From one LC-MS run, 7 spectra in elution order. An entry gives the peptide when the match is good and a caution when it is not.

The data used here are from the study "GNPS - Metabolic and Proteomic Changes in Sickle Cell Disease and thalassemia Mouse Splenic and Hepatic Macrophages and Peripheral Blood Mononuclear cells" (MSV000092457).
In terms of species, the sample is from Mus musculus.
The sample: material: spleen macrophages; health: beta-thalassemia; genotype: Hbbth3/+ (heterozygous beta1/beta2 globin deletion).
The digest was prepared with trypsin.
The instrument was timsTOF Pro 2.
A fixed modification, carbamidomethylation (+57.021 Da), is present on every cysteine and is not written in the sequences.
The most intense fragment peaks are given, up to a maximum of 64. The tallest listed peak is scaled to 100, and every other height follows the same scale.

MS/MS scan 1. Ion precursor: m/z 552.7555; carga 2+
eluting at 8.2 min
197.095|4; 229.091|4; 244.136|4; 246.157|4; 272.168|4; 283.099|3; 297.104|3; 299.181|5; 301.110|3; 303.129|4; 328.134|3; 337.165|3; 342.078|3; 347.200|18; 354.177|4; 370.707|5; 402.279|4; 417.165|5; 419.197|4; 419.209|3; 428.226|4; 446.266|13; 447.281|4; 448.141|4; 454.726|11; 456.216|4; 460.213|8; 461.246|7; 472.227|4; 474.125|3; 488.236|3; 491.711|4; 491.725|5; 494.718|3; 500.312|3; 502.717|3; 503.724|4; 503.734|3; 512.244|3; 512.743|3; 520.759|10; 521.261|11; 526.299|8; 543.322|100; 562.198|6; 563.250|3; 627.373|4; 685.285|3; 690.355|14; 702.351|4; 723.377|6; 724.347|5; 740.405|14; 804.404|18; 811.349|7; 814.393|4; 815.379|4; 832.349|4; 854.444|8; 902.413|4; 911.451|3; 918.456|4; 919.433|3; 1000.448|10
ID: DANNM[Oxidation]PVTAR, 0.99
Cleavages seen: 7 of 9
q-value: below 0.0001
Organism: Mus musculus
Interpreted peaks: 229.091 [int NN], 246.157 [y2], 272.168 [y5++], 283.099 [b3-H2O], 301.110 [b3], 337.165 [y6-NH3++], 347.200 [y3], 446.266 [y4], 520.759 [precursor-CH4SO++], 521.261 [precursor-CH4SO++ isotope], 526.299 [y5-NH3], 543.322 [y5], 562.198 [b5], 690.355 [y6], 740.405 [y7-CH4SO], 804.404 [y7], 854.444 [y8-CH4SO], 918.456 [y8]

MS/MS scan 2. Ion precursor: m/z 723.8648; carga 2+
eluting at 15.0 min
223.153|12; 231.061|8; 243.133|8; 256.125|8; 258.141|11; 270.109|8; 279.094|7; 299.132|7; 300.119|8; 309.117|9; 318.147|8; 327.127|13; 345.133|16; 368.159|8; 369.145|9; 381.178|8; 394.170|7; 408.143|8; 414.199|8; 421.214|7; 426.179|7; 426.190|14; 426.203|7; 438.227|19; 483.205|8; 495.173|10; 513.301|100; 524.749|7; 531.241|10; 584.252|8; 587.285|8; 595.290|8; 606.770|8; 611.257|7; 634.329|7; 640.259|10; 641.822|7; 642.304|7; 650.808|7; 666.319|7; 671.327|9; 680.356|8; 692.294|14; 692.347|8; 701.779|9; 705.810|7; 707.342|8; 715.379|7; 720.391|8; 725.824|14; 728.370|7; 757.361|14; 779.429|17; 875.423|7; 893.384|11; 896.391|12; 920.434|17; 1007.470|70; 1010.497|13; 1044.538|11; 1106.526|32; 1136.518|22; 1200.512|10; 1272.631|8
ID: SSVEQHVELYQK, 0.90
Cleavages seen: 9 of 11
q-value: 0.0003
Organism: Mus musculus
Interpreted peaks: 256.125 [b3-H2O], 258.141 [y2-NH3], 421.214 [y3-NH3], 438.227 [y3], 531.241 [b5], 587.285 [y9++], 642.304 [b11-NH3++], 650.808 [b11++], 671.327 [y11-H2O++], 680.356 [y5], 779.429 [y6], 896.391 [b8], 1044.538 [y8], 1272.631 [y10]

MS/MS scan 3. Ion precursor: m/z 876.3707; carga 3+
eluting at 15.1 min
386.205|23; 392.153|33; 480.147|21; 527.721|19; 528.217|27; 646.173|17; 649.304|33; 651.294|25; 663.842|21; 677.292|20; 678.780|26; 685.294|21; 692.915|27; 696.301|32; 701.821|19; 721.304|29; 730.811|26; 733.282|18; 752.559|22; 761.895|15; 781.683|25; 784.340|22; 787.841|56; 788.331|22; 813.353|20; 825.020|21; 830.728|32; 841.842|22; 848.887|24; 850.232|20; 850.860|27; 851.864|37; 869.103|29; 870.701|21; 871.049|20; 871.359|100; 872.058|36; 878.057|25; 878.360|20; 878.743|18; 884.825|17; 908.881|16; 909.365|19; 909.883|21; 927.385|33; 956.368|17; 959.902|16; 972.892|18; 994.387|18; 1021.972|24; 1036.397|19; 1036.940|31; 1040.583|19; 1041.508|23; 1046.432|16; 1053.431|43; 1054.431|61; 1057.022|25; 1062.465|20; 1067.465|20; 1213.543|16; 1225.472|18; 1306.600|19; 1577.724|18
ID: YNNYKEDPYSKGDPCSTICCR, 0.90
Cleavages seen: 9 of 20
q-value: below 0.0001
Organism: Mus musculus
Interpreted peaks: 392.153 [b3], 677.292 [y11++], 701.821 [b11++], 787.841 [b13++], 841.842 [y14-H2O++], 850.860 [y14++], 870.701 [precursor-NH3+++], 909.365 [b7-H2O], 927.385 [b7], 956.368 [y7], 959.902 [b16++], 972.892 [y16++], 1036.397 [y8-NH3], 1036.940 [y17++], 1053.431 [y8], 1225.472 [y10]

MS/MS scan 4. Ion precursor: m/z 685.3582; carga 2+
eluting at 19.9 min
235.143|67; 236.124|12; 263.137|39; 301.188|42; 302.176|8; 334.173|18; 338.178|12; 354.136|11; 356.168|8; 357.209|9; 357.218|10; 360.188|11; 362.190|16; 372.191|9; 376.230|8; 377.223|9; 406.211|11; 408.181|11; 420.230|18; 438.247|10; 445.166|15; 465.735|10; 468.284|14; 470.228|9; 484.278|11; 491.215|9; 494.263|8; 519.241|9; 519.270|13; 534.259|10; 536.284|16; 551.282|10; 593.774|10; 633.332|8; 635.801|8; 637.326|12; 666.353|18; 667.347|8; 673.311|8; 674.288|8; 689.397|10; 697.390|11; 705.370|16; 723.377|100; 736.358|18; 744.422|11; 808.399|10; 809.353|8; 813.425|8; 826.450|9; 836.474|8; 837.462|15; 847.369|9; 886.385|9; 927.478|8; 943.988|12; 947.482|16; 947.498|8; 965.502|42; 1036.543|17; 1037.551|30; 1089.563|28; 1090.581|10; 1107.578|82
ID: YVAAELGLDHPGK, 0.99
Cleavages seen: 8 of 12
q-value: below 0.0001
Organism: Mus musculus
Interpreted peaks: 235.143 [a2], 263.137 [b2], 301.188 [y3], 334.173 [b3], 362.190 [y7++], 438.247 [y4], 534.259 [b5], 666.353 [y6], 705.370 [y7-H2O], 723.377 [y7], 836.474 [y8], 947.498 [y9-H2O], 965.502 [y9], 1036.543 [y10], 1089.563 [y11-H2O], 1107.578 [y11]

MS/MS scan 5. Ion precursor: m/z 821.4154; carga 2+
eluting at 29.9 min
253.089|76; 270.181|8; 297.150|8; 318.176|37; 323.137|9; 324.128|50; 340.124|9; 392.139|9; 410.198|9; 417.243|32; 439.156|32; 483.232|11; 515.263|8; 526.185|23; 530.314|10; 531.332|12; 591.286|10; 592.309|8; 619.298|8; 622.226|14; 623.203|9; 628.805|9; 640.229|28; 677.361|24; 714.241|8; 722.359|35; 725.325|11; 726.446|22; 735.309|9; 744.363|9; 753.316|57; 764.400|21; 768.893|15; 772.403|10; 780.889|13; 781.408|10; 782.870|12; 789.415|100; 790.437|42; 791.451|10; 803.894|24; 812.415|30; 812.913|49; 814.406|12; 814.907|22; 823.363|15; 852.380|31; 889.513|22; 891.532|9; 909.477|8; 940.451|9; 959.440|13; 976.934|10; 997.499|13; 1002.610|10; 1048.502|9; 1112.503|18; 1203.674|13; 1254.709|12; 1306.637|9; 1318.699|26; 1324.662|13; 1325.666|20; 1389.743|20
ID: DHADSNIVIM[Oxidation]LVGNK, 0.99
Cleavages seen: 11 of 14
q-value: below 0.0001
Interpreted peaks: 253.089 [b2], 270.181 [int LVG], 318.176 [y3], 324.128 [b3], 417.243 [y4], 439.156 [b4], 483.232 [b9++], 526.185 [b5], 622.226 [b6-H2O], 623.203 [b6-NH3], 640.229 [b6], 677.361 [y6], 726.446 [y7-CH4SO], 735.309 [b7-H2O], 753.316 [b7], 789.415 [precursor-CH4SO++], 790.437 [y7], 812.415 [precursor-H2O++], 812.913 [precursor-NH3++], 852.380 [b8], 889.513 [y8], 1002.610 [y9], 1048.502 [b10-CH4SO], 1112.503 [b10], 1203.674 [y11], 1306.637 [b12-H2O], 1318.699 [y12], 1324.662 [b12], 1325.666 [b12 isotope], 1389.743 [y13]

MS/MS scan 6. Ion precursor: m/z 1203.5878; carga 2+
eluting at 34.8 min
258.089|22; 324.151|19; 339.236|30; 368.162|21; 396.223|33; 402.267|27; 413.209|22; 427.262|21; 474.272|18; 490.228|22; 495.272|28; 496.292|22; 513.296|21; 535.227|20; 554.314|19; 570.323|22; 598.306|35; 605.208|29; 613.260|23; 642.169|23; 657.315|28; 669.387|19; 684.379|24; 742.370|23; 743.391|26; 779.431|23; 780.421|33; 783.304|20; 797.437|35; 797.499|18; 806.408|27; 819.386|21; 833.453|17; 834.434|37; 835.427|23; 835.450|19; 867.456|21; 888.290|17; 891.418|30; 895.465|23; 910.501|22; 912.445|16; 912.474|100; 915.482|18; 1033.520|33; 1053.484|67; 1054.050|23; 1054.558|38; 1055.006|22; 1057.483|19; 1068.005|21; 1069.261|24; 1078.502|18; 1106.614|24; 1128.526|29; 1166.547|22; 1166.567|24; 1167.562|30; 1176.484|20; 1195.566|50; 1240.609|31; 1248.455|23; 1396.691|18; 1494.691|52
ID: AVTLQGNLDPCALYASEEEIGR, 0.90
Cleavages seen: 10 of 21
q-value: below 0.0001
Organism: Mus musculus
Interpreted peaks: 474.272 [y4], 513.296 [b5], 570.323 [b6], 684.379 [b7], 779.431 [b8-H2O], 780.421 [b8-NH3], 797.437 [b8], 819.386 [y7], 895.465 [b9-NH3], 912.474 [b9], 1053.484 [y9], 1068.005 [y19++], 1166.567 [y10], 1167.562 [y10 isotope], 1240.609 [b12], 1494.691 [y13]

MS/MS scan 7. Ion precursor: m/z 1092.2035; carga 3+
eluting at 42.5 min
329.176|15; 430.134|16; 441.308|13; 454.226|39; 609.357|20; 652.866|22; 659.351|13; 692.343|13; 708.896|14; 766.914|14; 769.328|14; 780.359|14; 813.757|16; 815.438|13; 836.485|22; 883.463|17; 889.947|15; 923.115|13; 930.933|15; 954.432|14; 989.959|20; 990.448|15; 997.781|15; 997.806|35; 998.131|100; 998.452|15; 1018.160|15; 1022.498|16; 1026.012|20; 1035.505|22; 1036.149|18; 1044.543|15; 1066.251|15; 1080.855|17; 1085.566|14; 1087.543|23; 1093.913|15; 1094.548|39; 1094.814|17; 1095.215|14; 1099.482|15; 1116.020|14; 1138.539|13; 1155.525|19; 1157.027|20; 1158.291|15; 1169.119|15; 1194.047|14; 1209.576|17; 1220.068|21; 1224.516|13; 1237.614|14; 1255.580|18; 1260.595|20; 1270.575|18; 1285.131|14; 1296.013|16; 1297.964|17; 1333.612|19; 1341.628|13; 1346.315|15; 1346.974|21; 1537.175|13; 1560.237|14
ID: LGIPVEQVELSMGMSMDFQHAIEVGSTNVR, 0.60; or something else, 0.40
Interpreted peaks: 609.357 [b6], 836.485 [b8], 989.959 [y18++], 997.806 [y27+++], 1155.525 [y21++], 1220.068 [y22++], 1260.595 [y23-H2O++], 1333.612 [y24++], 1341.628 [b25-NH3++]